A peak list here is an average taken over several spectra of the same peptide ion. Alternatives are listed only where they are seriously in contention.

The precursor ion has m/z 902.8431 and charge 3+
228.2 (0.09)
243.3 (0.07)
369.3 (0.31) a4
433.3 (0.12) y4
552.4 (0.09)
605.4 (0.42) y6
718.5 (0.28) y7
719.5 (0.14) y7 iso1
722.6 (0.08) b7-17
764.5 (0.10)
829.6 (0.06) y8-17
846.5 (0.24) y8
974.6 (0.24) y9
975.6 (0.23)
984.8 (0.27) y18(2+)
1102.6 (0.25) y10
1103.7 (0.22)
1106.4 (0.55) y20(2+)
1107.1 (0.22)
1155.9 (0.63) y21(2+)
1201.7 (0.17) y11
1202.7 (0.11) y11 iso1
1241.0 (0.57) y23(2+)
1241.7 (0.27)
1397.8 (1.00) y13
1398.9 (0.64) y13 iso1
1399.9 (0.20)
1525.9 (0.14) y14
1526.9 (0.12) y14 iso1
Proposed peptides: {"ILGIVNELESLKPVVQQQIATGNSR": "99%"}
Bond coverage: 13 of 24; Residues whose order the peaks leave open: G3-I4, N6-E7, L8-L11, P13-V14, A20-T21, G22-R25

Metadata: Sample source (organism): Zea mays. How were the ions fragmented? By HCD. MS2 resolution: low (0.5 m/z tolerance).